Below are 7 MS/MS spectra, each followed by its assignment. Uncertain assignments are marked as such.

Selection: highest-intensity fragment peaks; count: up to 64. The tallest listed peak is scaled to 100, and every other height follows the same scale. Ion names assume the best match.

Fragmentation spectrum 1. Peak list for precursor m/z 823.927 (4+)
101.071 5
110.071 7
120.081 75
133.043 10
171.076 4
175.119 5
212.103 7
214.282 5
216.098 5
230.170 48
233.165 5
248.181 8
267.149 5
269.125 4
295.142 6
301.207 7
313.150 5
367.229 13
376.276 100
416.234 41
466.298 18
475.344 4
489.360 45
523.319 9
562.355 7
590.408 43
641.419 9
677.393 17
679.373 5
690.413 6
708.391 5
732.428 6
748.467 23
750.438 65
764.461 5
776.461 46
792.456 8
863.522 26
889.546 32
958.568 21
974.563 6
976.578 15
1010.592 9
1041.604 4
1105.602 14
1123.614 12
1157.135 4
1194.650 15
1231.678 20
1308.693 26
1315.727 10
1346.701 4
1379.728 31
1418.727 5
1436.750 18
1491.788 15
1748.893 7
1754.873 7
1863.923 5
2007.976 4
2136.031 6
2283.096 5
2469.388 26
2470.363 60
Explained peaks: Imm-Q at 101.071; Imm-H at 110.071; Imm-F at 120.081; Imm-C(cam) at 133.043; internal-PN at 212.103; internal-NT at 216.098; intact tag at 230.170; internal-FF-CO at 267.149; internal-GPN at 269.125; internal-FF at 295.142; internal-PNT at 313.150; b1 at 367.229; y1 at 376.276; b2 at 466.298; y2 at 489.360; b3 at 523.319; y3 at 590.408; b5 at 677.393; y4-H2O at 732.428; a6 at 748.467; y4 at 750.438; b6 at 776.461; y5 at 863.522; b7 at 889.546; b8-H2O at 958.568; b8 at 976.578; y6 at 1010.592; b9-H2O at 1105.602; b9 at 1123.614; b10 at 1194.650; b11 at 1308.693; b12-CH4SO at 1315.727; b12 at 1379.728; b13 at 1436.750; b16 at 1748.893; b17 at 1863.923; b19 at 2007.976; b20 at 2136.031; b21 at 2283.096
Peptide call: (+229.16)-HVGPGVLSM(+15.99)ANAGPNTN(+0.98)GSQFFIC(+57.02)TIK(+229.16) (90%)
Mods: a TMT 6/10/11-plex tag on the N-terminus, oxidation on M9, deamidation on N17, carbamidomethylation on C24 and a TMT 6/10/11-plex tag on K27; Elemental formula: C139[13C]8H232N36[15N]2O43S2; Calculated mass: 3291.6786 Da; Bonds covered: 22 of 26; Organism: Homo sapiens; Stretches of unproven order: P4-G5, P14-T16, G18-S19

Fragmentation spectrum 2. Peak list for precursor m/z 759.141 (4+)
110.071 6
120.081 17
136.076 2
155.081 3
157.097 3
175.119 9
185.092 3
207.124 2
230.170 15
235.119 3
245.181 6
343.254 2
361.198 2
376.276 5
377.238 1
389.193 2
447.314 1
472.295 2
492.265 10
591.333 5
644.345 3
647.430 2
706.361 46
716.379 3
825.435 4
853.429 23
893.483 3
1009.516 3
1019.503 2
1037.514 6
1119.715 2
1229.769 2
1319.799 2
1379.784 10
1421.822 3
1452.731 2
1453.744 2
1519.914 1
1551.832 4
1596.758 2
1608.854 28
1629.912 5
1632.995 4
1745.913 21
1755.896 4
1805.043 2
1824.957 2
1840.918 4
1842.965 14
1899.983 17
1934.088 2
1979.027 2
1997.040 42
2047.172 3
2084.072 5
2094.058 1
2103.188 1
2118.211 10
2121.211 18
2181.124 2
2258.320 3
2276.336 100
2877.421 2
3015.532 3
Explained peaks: Imm-H at 110.071; Imm-F at 120.081; Imm-Y at 136.076; internal-PG at 155.081; internal-PS-CO at 157.097; y1 at 175.119; internal-PS at 185.092; internal-PH-CO at 207.124; intact tag at 230.170; internal-PH at 235.119; b1 at 377.238; internal-PGPH at 389.193; b2 at 492.265; b3 at 591.333; b4 at 706.361; a5 at 825.435; b5 at 853.429; y7 at 893.483; a7 at 1009.516; b7-H2O at 1019.503; b7 at 1037.514; y9 at 1379.784; y11 at 1551.832; y12 at 1608.854; y13 at 1745.913; y14-H2O at 1824.957; y14 at 1842.965; y15 at 1899.983; y16-H2O at 1979.027; y16 at 1997.040; y17 at 2084.072; y18 at 2181.124
Peptide call: (+229.16)-FDVDFPSPGPHGGDK(+229.16)ETYNNIIR (99%)
Mods: a TMT 6/10/11-plex tag on the N-terminus and a TMT 6/10/11-plex tag on K15; Elemental formula: C131[13C]8H207N33[15N]2O41; Calculated mass: 3032.5398 Da; Bonds covered: 15 of 22; Organism: Homo sapiens; Peptide ends: one end was not made by the enzyme; Stretches of unproven order: G13-D14, K15-E16, T17-I22

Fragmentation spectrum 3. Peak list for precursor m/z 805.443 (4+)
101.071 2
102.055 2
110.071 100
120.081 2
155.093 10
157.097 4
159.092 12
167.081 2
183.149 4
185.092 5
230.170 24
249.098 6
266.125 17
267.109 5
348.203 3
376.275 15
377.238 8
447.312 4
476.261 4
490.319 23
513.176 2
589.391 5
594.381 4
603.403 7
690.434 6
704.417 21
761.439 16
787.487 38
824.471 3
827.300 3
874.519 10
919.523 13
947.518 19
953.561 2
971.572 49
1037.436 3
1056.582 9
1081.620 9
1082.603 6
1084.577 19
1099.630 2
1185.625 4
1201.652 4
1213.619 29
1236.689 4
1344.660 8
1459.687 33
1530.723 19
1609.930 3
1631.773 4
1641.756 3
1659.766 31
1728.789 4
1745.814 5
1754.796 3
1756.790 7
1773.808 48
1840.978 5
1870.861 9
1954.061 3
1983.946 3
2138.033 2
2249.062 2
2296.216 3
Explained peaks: Imm-Q at 101.071; Imm-E at 102.055; Imm-H at 110.071; Imm-F at 120.081; intact tag at 230.170; y1 at 376.275; y2 at 447.312; y3 at 594.381; y5 at 824.471; b11 at 1840.978; b12 at 1954.061; b15 at 2296.216
Peptide call: (+229.16)-LQQC(+57.02)PFEDHVK(+229.16)LVNEVTEFAK(+229.16) (90%)
Mods: a TMT 6/10/11-plex tag on the N-terminus, carbamidomethylation on C4, a TMT 6/10/11-plex tag on K11 and a TMT 6/10/11-plex tag on K21; Elemental formula: C137[13C]12H235N32[15N]3O41S; Calculated mass: 3217.7414 Da; Bonds covered: 7 of 20; Organism: Homo sapiens; Peptide ends: one end was not made by the enzyme; Stretches of unproven order: L1-K11, V13-E15, T17-E18

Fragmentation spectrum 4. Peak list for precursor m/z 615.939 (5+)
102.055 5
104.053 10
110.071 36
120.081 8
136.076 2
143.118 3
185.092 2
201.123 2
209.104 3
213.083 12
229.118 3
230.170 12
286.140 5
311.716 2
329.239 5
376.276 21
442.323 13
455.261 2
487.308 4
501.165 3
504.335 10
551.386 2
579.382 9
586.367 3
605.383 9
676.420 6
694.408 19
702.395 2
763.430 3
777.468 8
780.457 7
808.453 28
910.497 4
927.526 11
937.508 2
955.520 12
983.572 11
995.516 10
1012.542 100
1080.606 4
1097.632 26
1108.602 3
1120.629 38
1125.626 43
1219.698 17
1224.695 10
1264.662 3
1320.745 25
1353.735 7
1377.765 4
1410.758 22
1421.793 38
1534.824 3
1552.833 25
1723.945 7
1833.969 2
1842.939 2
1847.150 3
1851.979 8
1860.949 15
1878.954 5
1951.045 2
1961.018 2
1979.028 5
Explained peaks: nothing assigned
Peptide call: no confident match

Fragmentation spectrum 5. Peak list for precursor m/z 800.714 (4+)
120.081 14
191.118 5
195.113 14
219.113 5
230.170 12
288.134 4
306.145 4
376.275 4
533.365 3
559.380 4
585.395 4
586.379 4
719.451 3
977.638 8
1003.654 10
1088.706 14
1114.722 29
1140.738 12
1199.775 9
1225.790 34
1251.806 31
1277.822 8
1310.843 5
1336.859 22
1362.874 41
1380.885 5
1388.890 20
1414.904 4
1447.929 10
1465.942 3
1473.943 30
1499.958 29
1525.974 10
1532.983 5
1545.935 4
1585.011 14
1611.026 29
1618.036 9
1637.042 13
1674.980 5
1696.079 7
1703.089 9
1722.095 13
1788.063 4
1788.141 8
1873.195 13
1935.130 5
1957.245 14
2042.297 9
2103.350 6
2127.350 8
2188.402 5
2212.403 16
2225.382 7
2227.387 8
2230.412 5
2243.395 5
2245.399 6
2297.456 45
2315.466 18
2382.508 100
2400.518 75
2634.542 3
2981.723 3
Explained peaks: Imm-F at 120.081; a2 at 191.118; b2 at 219.113; intact tag at 230.170; b3-H2O at 288.134; b3 at 306.145; y1 at 376.275; y4 at 719.451; y9 at 1545.935; y10 at 1674.980; y11 at 1788.063; y12 at 1935.130; y16 at 2634.542; y19 at 2981.723
Peptide call: FASFIDK(+229.16)VQFLEQQNK(+229.16)VLETK(+229.16) (90%)
Mods: a TMT 6/10/11-plex tag on K7, a TMT 6/10/11-plex tag on K16 and a TMT 6/10/11-plex tag on K21; Elemental formula: C140[13C]12H242N31[15N]3O40; Calculated mass: 3198.8261 Da; Bonds covered: 9 of 20; Organism: Homo sapiens; Stretches of unproven order: F1-A2, F4-I5, D6-Q9, Q13-V17, L18-T20

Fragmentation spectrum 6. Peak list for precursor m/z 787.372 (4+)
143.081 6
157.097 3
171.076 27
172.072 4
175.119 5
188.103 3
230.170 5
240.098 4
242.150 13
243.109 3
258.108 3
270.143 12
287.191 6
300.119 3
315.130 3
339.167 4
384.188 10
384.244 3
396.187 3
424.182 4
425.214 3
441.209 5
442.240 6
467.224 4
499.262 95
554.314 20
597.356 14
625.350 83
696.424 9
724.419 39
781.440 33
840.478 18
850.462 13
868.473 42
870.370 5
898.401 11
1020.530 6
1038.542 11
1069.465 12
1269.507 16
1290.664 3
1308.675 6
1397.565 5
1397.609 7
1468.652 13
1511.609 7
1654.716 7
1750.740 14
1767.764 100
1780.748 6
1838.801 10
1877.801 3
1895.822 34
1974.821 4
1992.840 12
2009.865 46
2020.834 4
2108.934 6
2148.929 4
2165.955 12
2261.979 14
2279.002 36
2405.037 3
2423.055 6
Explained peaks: internal-P(+15.99)G-CO at 143.081; internal-VG at 157.097; internal-P(+15.99)G at 171.076; internal-NG at 172.072; y1 at 175.119; intact tag at 230.170; internal-GSP(+15.99)-H2O at 240.098; internal-NGA at 243.109; internal-GSP(+15.99) at 258.108; internal-P(+15.99)GV at 270.143; b1 at 287.191; internal-P(+15.99)GE at 300.119; internal-GSP(+15.99)G at 315.130; internal-PP(+15.99)GA at 339.167; internal-P(+15.99)GVN at 384.188; b2 at 384.244; y4-NH3 at 425.214; internal-P(+15.99)GVNG at 441.209; y4 at 442.240; y5 at 499.262; b4 at 554.314; a5 at 597.356; b5 at 625.350; a6 at 696.424; b6 at 724.419; b7 at 781.440; a8 at 840.478; b8-H2O at 850.462; b8 at 868.473; y9 at 898.401; b10-H2O at 1020.530; b10 at 1038.542; y11 at 1069.465; b13-H2O at 1290.664; b13 at 1308.675; y14 at 1397.609; y15 at 1468.652; y17 at 1654.716; y18-NH3 at 1750.740; y18 at 1767.764; y19 at 1838.801; y20-H2O at 1877.801; y20 at 1895.822; y21-NH3 at 1992.840; y21 at 2009.865; y22 at 2108.934; y23-NH3 at 2148.929; y23 at 2165.955; y24-NH3 at 2261.979; y24 at 2279.002; y26-H2O at 2405.037; y26 at 2423.055
Peptide call: (+229.16)-GPP(+15.99)GAVGSP(+15.99)GVNGAP(+15.99)GEAGRDGNP(+15.99)GNDGPP(+15.99)GR (70%)

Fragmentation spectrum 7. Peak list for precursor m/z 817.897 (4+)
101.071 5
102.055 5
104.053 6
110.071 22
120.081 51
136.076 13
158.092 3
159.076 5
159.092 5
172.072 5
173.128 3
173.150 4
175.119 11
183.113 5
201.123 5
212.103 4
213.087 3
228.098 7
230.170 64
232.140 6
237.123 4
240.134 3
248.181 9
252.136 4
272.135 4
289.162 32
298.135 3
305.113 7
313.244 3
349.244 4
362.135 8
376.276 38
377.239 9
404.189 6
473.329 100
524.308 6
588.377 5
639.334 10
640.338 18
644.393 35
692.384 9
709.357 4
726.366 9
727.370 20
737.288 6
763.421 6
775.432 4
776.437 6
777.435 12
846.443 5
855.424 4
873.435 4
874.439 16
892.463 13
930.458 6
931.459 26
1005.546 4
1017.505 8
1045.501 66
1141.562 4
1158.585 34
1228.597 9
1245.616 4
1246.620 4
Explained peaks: Imm-Q at 101.071; Imm-E at 102.055; Imm-M at 104.053; Imm-H at 110.071; Imm-Y at 136.076; y1-NH3 at 158.092; y1 at 175.119; intact tag at 230.170; y2-NH3 at 272.135; y2 at 289.162; y3 at 404.189; b4 at 692.384; y6 at 737.288; b5 at 763.421; b6 at 892.463; b7 at 1005.546
Peptide call: (+229.16)-ALYDAELSQMQTHISDTSVVLSMDN(+0.98)NR (90%)
Mods: a TMT 6/10/11-plex tag on the N-terminus and deamidation on N25; Elemental formula: C134[13C]4H223N36[15N]O50S2; Calculated mass: 3267.5590 Da; Bonds covered: 8 of 26; Stretches of unproven order: A1-D4, S8-L21, S22-D24

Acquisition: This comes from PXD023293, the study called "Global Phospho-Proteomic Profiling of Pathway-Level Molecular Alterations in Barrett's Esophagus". Sample source (organism): Homo sapiens. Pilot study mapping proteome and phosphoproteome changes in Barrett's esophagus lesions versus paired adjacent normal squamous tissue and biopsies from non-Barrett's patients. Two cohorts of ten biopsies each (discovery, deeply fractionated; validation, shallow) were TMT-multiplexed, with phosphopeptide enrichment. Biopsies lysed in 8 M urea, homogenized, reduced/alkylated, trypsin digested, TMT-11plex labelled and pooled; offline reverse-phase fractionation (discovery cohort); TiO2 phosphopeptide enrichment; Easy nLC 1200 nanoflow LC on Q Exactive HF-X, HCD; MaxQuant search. The proteins were cleaved with trypsin. Spectrometer: Q Exactive HF-X. Processing: isotope clusters collapsed and converted to charge 1; other peaks left as measured.